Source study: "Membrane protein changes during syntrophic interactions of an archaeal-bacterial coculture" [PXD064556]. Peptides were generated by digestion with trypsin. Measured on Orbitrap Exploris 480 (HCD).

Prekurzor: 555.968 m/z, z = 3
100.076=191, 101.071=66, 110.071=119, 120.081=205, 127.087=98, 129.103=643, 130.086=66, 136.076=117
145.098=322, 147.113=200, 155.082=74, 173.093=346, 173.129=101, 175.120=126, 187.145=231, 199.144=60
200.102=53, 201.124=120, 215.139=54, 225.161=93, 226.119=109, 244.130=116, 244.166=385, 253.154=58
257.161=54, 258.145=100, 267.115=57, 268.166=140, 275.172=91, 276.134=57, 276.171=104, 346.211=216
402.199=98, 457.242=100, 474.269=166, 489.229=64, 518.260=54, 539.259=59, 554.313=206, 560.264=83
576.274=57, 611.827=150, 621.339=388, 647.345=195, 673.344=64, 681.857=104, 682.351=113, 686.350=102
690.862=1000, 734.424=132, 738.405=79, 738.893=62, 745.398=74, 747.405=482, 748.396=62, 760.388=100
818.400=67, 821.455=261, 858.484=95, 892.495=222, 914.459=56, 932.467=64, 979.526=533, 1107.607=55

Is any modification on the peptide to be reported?
The answer is no.

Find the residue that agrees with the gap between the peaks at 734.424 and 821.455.
They sit 87.031 apart, and that matches serine (S) (residue mass 87.032).

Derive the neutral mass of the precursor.
1664.882 Da, which is the difference m/z − 1.00728 multiplied by 3.

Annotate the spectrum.
y1 (147.113), y2 (275.172), y3 (346.211), y4 (474.269), y5 (621.339), y6 (734.424), y7 (821.455), y8 (892.495), y9 (979.526), y10²⁺ (554.313), y11²⁺ (611.827), y12²⁺ (647.345), y13²⁺ (690.862), y14²⁺ (747.405), b2 (173.093), b10 (932.467), b15²⁺ (760.388), y1-H2O (129.103), y1-NH3 (130.086), y2-H2O (257.161), y2-NH3 (258.145), y4-NH3 (457.242), y13-H2O²⁺ (681.857), y13-NH3²⁺ (682.351), y14-H2O²⁺ (738.405), y14-NH3²⁺ (738.893), b2-H2O (155.082), b3-H2O (268.166), b10-H2O (914.459), a2 (145.098), int IS-CO (173.129), int TI-CO (187.145), int QA (200.102), int IS (201.124), int TI (215.139), int DK (244.130), int FQ (276.134), int SADK (402.199), Q immonium (101.071), F immonium (120.081)

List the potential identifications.
ATISADKSASLFQAQK
Confidence: 99%

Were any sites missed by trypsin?
After K7; 1 in total.

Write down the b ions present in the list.
b2, b10 and b15.